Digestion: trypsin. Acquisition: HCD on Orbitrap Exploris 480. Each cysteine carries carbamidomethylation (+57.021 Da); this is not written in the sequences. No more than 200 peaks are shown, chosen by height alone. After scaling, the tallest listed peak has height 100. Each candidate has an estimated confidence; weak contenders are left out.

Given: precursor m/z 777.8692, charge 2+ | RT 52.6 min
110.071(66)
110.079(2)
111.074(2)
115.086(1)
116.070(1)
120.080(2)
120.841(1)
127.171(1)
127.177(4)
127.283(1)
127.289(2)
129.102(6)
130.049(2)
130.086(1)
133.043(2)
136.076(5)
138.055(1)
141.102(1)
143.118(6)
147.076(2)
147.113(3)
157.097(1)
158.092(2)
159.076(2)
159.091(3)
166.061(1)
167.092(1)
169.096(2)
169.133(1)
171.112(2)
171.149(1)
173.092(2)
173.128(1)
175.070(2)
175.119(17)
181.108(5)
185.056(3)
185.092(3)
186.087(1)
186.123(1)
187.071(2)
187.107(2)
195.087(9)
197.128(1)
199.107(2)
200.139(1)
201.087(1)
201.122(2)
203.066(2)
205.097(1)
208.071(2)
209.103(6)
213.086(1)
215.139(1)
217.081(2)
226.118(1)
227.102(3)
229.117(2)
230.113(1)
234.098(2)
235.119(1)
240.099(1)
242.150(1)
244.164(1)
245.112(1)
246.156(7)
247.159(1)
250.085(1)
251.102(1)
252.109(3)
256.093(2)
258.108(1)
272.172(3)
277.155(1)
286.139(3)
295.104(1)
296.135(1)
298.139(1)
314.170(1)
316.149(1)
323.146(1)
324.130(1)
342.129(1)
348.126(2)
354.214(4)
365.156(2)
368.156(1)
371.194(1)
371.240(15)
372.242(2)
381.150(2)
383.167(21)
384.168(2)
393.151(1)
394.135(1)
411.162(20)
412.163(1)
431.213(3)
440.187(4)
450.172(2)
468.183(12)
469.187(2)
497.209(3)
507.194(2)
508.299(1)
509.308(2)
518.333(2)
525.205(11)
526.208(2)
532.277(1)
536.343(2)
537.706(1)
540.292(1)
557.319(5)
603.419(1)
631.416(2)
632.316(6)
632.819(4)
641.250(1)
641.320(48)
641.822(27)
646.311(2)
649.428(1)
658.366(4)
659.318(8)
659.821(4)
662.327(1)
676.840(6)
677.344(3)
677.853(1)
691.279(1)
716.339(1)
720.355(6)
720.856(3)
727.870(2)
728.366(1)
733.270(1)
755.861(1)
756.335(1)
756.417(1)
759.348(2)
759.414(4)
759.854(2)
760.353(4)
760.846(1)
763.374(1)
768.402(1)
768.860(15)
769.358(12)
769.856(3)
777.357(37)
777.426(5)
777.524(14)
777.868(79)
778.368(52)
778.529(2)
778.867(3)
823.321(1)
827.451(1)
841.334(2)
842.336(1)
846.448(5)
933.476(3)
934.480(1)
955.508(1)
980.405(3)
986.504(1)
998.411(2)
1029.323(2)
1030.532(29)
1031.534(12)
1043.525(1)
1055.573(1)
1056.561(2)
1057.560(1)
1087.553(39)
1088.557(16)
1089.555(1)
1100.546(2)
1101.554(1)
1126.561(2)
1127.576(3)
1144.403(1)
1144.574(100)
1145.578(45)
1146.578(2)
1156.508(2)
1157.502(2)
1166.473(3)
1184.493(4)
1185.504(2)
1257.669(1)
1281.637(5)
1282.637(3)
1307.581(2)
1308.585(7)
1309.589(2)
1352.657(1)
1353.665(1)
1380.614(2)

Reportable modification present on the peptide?
Nope.

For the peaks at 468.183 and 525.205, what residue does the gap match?
The residue mass of glycine (G) is 57.021, which matches the gap of 57.022.

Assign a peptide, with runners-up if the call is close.
DSAHGGPSSTTWPVR - 0.99

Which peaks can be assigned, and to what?
110.071: immonium H | 111.074: immonium H iso1 | 157.097: int(PS-CO) | 158.092: y1-NH3 | 159.076: int(SA) | 159.091: immonium W | 167.092: int(HG-CO) | 169.133: int(PV-CO) | 175.070: a2 | 175.119: y1 | 181.108: int(AH-CO) | 185.056: b2-H2O | 185.092: int(PS) | 195.087: int(HG) | 197.128: int(PV) | 203.066: b2 | 209.103: int(AH) | 252.109: int(HGG) | 256.093: b3-H2O | 296.135: int(SAH) | 323.146: int(AHGG) | 354.214: y3-NH3 | 371.240: y3 | 372.242: y3 iso1 | 383.167: a4 | 384.168: a4 iso1 | 393.151: b4-H2O | 411.162: b4 | 412.163: b4 iso1 | 440.187: b10-H2O^2+ | 450.172: b5-H2O | 468.183: b5 | 469.187: b5 iso1 | 497.209: a6 | 507.194: b6-H2O | 525.205: b6 | 526.208: b6 iso1 | 540.292: y4-NH3 | 557.319: y4 | 632.316: y12-H2O^2+ | 632.819: y12-H2O^2+ iso1 | 641.320: y12^2+ | 641.822: y12^2+ iso1 | 658.366: y5 | 676.840: y13^2+ | 677.344: y13^2+ iso1 | 691.279: b8-H2O | 720.355: y14^2+ | 720.856: y14^2+ iso1 | 759.414: y6 | 768.860: parent-H2O^2+ | 769.358: parent-H2O^2+ iso1 | 769.856: parent-H2O^2+ iso2 | 777.868: parent^2+ | 778.368: parent^2+ iso1 | 778.867: parent^2+ iso2 | 846.448: y7 | 933.476: y8 | 934.480: y8 iso1 | 980.405: b11-H2O | 998.411: b11 | 1030.532: y9 | 1031.534: y9 iso1 | 1087.553: y10 | 1088.557: y10 iso1 | 1089.555: y10 iso2 | 1126.561: y11-H2O | 1144.574: y11 | 1145.578: y11 iso1 | 1146.578: y11 iso2 | 1156.508: a12 | 1157.502: a12 iso1 | 1184.493: b12 | 1185.504: b12 iso1 | 1281.637: y12 | 1282.637: y12 iso1 | 1380.614: b14

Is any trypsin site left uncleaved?
None were missed.

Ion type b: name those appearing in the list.
b2, b4, b5, b6, b11, b12 and b14.

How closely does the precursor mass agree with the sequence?
We calculate m/z 777.8684, so the error is +1.0 ppm.

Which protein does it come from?
Clusterin-like protein 1 (CLUL1, Q3ZRW9), residues 286 to 300.